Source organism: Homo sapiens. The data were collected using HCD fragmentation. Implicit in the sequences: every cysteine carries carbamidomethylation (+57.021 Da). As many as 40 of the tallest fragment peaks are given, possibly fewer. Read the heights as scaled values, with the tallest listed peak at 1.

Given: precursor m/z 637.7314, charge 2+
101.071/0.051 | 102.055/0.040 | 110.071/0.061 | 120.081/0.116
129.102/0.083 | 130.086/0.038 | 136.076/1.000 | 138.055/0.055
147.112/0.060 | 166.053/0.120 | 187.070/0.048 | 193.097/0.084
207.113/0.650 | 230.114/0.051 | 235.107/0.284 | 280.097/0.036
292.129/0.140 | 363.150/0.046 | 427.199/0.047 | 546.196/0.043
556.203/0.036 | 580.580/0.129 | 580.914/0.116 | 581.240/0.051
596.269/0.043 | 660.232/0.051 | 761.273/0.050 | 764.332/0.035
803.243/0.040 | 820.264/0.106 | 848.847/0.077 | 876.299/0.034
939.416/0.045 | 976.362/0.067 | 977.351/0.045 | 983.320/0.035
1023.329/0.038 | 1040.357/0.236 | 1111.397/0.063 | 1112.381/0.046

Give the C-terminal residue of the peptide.
It is methionine (M).

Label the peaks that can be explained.
166.053: y1 +M(+15.99), 280.097: y2 +N, 546.196: y4 +HE, 660.232: y5 +N, 820.264: y6 +C, 983.320: y7 +Y, 1040.357: y8 +G, 1111.397: y9 +A, 556.203: y9++, 235.107: b2 +YA, 292.129: b3 +G, 803.243: y6-NH3, 976.362: y8-CH4SO, 1023.329: y8-NH3, 977.351: b8-H2O, 207.113: a2, 102.055: E immonium, 110.071: H immonium, 136.076: Y immonium

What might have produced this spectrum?
YAGYCNHENM(+15.99) (99%)

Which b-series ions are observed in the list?
b2 and b3.

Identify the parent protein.
Beta-hexosaminidase subunit beta (HEXB, P07686), residues 547 to 556.

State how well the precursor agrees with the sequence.
The calculated m/z is 637.7319, so the error is -0.8 ppm.